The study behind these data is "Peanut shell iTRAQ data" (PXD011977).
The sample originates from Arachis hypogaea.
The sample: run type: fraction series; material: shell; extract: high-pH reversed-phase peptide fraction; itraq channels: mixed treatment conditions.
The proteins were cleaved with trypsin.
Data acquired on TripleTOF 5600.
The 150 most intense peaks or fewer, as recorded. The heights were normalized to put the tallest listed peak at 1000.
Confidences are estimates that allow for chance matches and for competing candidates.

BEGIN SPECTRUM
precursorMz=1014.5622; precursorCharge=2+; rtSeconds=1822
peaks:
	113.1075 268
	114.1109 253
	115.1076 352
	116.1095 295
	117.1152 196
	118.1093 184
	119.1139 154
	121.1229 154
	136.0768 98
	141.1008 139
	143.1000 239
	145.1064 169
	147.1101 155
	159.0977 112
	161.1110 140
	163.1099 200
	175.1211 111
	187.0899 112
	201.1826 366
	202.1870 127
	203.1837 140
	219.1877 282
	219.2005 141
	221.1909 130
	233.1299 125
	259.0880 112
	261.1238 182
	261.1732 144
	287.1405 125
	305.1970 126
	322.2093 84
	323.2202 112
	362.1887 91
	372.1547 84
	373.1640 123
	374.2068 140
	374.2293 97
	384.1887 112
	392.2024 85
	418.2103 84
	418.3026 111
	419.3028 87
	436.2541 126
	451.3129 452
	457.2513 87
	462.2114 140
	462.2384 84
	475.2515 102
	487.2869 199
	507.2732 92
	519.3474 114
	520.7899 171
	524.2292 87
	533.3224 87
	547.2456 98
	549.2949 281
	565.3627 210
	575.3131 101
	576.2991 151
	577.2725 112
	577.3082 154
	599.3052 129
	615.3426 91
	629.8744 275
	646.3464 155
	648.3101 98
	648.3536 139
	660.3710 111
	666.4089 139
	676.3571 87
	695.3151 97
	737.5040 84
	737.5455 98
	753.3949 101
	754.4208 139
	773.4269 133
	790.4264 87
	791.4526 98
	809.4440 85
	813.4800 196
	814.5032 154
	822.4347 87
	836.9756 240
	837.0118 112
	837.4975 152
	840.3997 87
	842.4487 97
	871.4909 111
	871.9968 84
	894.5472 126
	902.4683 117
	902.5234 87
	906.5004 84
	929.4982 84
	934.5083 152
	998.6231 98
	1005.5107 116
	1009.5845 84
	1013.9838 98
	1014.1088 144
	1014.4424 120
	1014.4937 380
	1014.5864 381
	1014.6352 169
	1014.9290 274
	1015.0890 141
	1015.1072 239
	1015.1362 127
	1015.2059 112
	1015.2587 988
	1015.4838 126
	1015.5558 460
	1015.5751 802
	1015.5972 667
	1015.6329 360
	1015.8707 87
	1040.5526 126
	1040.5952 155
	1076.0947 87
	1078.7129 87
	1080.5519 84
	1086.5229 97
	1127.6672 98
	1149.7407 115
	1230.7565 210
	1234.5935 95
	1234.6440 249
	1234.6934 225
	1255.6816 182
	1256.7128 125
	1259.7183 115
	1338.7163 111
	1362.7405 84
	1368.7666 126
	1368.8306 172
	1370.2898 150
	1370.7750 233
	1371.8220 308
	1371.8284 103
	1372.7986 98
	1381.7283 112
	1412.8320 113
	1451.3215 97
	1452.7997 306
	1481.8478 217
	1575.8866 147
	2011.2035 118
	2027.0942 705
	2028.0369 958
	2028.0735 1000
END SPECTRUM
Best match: TGQPYILQTNVFTGGK[+304.2054]
Assignment confidence: fairly confident
Modified residues: an iTRAQ 8-plex tag on K16 | Monoisotopic mass: 2027.0994 Da | Share of listed intensity explained: 16% | Cleavages seen: 9 of 15 | Stretches of unproven order: T1-Q3, Q8-V11
Peak assignments: {"113.1075": "reporter ion", "114.1109": "reporter ion", "115.1076": "reporter ion", "116.1095": "reporter ion", "117.1152": "reporter ion", "118.1093": "reporter ion", "119.1139": "reporter ion", "121.1229": "reporter ion", "136.0768": "imm(Y)", "287.1405": "b3", "384.1887": "b4", "451.3129": "y1", "547.2456": "b5", "565.3627": "y3", "666.4089": "y4", "773.4269": "b7", "813.4800": "y5", "871.4909": "y13++", "871.9968": "y13++ isotope", "894.5472": "y6-H2O", "1255.6816": "y9", "1368.7666": "y10", "1481.8478": "y11"}